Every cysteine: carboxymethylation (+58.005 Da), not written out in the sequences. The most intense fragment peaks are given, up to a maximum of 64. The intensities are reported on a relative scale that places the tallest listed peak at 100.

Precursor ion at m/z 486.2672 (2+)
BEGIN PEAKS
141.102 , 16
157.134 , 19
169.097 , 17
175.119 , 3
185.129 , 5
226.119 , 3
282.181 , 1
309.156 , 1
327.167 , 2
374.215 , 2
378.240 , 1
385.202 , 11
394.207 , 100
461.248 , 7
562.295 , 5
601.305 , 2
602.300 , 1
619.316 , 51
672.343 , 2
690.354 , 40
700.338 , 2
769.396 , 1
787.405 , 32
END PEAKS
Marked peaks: 175.12: y1 | 374.22: y3 | 461.25: y4 | 562.30: y5 | 619.32: y6 | 690.35: y7 | 787.41: y8 | 394.21: y8(2+) | 185.13: b2 | 282.18: b3 | 601.31: y6-18 | 672.34: y7-18 | 769.40: y8-18 | 385.20: y8-18(2+) | 157.13: a2 | 141.10: internal PA-28 | 169.10: internal PA | 226.12: internal PAG | 327.17: internal PAGT
Potential peptides:
1. ALPAGTSAQR (99%)
Modified residues: none
Elemental formula: C40H70N14O14
Monoisotopic mass: 970.5196 Da
Error: +0.3 ppm
Intensity explained: 98%
Backbone bonds with an ion: 7 of 9
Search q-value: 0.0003
Residues the ladder does not order: A1-L2, A8-Q9

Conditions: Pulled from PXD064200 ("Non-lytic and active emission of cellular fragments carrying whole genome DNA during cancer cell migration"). Taxon: Mus musculus. The protease here was trypsin. MS used: Orbitrap Fusion.